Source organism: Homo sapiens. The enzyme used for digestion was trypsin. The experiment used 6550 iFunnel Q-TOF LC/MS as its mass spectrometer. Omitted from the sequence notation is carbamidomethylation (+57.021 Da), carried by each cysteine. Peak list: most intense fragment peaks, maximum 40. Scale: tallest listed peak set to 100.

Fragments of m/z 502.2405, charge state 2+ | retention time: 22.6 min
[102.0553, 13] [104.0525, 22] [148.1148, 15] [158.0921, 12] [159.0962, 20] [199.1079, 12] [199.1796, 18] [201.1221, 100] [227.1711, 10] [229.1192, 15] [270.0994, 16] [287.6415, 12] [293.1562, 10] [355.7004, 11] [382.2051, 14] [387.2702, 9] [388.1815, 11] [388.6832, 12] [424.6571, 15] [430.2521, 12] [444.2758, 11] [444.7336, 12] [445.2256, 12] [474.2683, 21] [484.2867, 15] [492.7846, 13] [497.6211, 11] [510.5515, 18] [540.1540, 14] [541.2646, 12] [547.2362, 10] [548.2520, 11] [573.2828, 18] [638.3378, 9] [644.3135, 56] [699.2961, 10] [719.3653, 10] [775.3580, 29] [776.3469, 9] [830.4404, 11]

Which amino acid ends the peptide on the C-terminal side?
It is lysine (K).

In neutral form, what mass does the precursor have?
In daltons, 1002.466, from (m/z − 1.00728) × 2.

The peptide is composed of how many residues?
Length: 9 residues.

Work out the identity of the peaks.
mz,ion
573.2828,y(5)
644.3135,y(6)
775.3580,y(7)
388.1815,y(7)(2+)
444.7336,y(8)(2+)
229.1192,b(2)
699.2961,b(6)
201.1221,a(2)
104.0525,imm. M

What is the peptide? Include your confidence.
DLMAHMASK (prob. 98%)

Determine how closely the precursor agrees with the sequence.
The theoretical m/z is 502.2386, which gives an error of +3.8 ppm.

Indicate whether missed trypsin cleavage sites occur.
There are none.

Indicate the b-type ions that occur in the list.
b2 and b6.

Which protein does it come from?
Glyceraldehyde-3-phosphate dehydrogenase (GAPDH, P04406), residues 326 to 334.